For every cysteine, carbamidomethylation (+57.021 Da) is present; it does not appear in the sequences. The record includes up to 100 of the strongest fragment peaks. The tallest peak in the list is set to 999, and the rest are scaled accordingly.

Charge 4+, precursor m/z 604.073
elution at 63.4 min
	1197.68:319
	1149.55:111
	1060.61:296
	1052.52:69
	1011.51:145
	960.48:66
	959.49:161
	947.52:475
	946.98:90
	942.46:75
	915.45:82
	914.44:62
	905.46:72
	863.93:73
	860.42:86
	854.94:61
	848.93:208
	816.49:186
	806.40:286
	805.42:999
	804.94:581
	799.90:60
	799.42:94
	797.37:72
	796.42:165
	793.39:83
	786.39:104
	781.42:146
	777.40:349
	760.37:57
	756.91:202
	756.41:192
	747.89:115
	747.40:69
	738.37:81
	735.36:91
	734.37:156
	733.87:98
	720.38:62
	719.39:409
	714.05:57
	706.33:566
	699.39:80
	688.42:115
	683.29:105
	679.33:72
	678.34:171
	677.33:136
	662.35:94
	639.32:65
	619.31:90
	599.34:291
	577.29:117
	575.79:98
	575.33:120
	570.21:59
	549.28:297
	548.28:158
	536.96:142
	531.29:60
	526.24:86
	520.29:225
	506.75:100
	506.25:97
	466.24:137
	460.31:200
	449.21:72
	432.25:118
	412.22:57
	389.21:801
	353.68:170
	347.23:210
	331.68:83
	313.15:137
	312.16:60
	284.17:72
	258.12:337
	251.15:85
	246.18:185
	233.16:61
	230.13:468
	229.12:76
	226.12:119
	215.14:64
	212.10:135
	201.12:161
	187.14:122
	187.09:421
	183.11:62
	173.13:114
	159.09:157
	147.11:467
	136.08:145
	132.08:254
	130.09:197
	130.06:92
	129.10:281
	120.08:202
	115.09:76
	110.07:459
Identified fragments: 147.11 -> y1; 246.18 -> y2; 347.23 -> y3; 460.31 -> y4; 575.33 -> y5; 688.42 -> y6; 816.49 -> y7; 947.52 -> y8; 1060.61 -> y9; 1197.68 -> y10; 599.34 -> y10(2+); 699.39 -> y12(2+); 756.41 -> y13(2+); 804.94 -> y14(2+); 536.96 -> y14(3+); 719.39 -> y18(3+); 781.42 -> y19(3+); 258.12 -> b2; 577.29 -> b4; 706.33 -> b5; 677.33 -> b11(2+); 733.87 -> b12(2+); 129.10 -> y1-H2O; 130.09 -> y1-NH3; 747.40 -> y13-H2O(2+); 747.89 -> y13-NH3(2+); 796.42 -> y14-NH3(2+); 230.13 -> a2; 678.34 -> a5; 173.13 -> internal TV-CO; 183.11 -> internal TV-H2O; 187.14 -> internal IT-CO; 201.12 -> internal TV; 212.10 -> internal PN; 215.14 -> internal IT; 229.12 -> internal EV; 251.15 -> internal HL; 313.15 -> internal PNT; 412.22 -> internal VPNT; 449.21 -> internal YRE; 506.25 -> internal WYR; 548.28 -> internal YREV; 110.07 -> immonium H; 136.08 -> immonium Y; 159.09 -> immonium W; 734.37 -> b12(2+) iso1; 756.91 -> y13(2+) iso1
Candidate sequences:
  AWYREVPNTVHLMQLDITVK (99%)
Modifications: none; Formula: C110H173N29O30S; Intensity explained: 55%; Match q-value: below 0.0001; From protein: NADH dehydrogenase [ubiquinone] 1 alpha subcomplex subunit 6 (Ndufa6, Q9CQZ5); Measured neutral mass: 2412.263 Da; Order not fixed by the main ion series: Y3-R4, T9-V10

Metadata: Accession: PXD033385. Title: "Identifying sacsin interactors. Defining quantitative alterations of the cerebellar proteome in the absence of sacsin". The study covers Homo sapiens and Mus musculus. Sample conditions: strain: C57BL/6; material: cerebellum; genotype: wild type; extract: whole tissue lysate (8 M urea); method: Orbitrap Exploris 480. The proteins had been digested by trypsin. Frag. method: HCD.